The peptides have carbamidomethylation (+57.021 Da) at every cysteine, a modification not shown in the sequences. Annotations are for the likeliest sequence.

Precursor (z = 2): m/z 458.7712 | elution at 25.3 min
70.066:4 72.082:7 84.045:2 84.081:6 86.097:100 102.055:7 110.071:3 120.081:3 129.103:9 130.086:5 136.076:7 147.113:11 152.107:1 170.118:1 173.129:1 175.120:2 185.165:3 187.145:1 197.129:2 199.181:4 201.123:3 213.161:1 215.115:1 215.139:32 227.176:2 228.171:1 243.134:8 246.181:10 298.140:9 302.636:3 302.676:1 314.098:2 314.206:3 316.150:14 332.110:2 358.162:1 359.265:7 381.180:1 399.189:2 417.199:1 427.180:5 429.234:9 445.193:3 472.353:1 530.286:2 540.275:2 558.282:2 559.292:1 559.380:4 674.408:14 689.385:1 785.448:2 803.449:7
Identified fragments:
147.113 → y1
246.181 → y2
359.265 → y3
472.353 → y4
559.380 → y5
674.408 → y6
803.449 → y7
243.134 → b2
358.162 → b3
445.193 → b4
558.282 → b5
129.103 → y1-H2O
130.086 → y1-NH3
228.171 → y2-H2O
427.180 → b4-H2O
215.139 → a2
417.199 → a4
530.286 → a5
173.129 → internal-SI-CO
185.165 → internal-LV-CO
199.181 → internal-IL-CO
201.123 → internal-SI
213.161 → internal-LV
227.176 → internal-IL
298.140 → internal-DSI-H2O
314.098 → internal-EDS-H2O
314.206 → internal-SIL
316.150 → internal-DSI
332.110 → internal-EDS
429.234 → internal-DSIL
72.082 → imm V
84.045 → imm E-H2O
84.081 → imm K-NH3
86.097 → imm L/I
102.055 → imm E
Ranking:
  LEDSILVK (0.99)
Calculated monoisotopic mass: 915.5277 Da | Intensity explained: 88% | Cleavages seen: 7 of 7 | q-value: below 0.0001 | From protein: T-complex protein 1 subunit epsilon (EmuJ_000717700, A0A068Y534) | Position in protein: 222-229 | Order not shown by the fragments: none

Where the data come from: Sample: Echinococcus multilocularis. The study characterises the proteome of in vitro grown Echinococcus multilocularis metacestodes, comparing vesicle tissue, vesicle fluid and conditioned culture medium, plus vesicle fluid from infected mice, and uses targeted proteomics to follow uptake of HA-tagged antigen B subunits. The sample: material: metacestode vesicle tissue; method: nanoLC C18, Q Exactive, data-dependent label-free. Cleavage enzyme: trypsin. Spectra were acquired by HCD fragmentation.